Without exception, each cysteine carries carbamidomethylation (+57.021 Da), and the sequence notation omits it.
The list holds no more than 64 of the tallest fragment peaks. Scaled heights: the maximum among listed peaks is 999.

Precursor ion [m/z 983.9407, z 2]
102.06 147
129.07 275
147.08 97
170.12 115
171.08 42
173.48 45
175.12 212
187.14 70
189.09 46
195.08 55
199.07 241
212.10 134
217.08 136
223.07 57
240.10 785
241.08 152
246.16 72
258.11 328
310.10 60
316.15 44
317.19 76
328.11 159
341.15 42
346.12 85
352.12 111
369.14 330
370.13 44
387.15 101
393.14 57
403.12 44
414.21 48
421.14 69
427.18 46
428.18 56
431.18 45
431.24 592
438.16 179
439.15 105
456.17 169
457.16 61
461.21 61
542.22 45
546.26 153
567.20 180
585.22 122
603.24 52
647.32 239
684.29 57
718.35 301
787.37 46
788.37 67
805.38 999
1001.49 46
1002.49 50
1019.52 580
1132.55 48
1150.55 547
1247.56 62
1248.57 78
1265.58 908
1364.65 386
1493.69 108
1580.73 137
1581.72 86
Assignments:
a1	102.06
y1	175.12
internal ES-CO	189.09
internal ES-H2O	199.07
internal ES	217.08
b2-H2O	240.10
b2-NH3	241.08
y2	246.16
b2	258.11
internal SEV	316.15
y3	317.19
internal ESE-H2O	328.11
internal ESE	346.12
b3-H2O	369.14
b3	387.15
y4-NH3	414.21
internal SEVD	431.18
y4	431.24
b4-H2O	456.17
b4-NH3	457.16
internal DMK(+86.04)	461.21
y5	546.26
b5-H2O	585.22
y6	647.32
b6-H2O	684.29
y7	718.35
y8-H2O	787.37
y8	805.38
y9-NH3	1002.49
y9	1019.52
y10-H2O	1132.55
y10	1150.55
y11	1265.58
y12	1364.65
y13	1493.69
y14	1580.73
Sequence: EQESEVDMK(+86.04)SATDNAAR [highly likely]
Modifications: hydroxyisobutyrylation on K9; Elemental formula: C77H127N23O35S; Monoisotopic mass: 1965.8586 Da; Bonds covered: 15 of 16; Neutral mass: 1965.867 Da; Residues whose order the peaks leave open: E1-Q2

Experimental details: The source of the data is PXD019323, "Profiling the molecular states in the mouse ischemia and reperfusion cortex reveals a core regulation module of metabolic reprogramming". Sample organism: Mus musculus. Protease used: trypsin. The instrument in this experiment was Q Exactive Plus; ions were fragmented by HCD.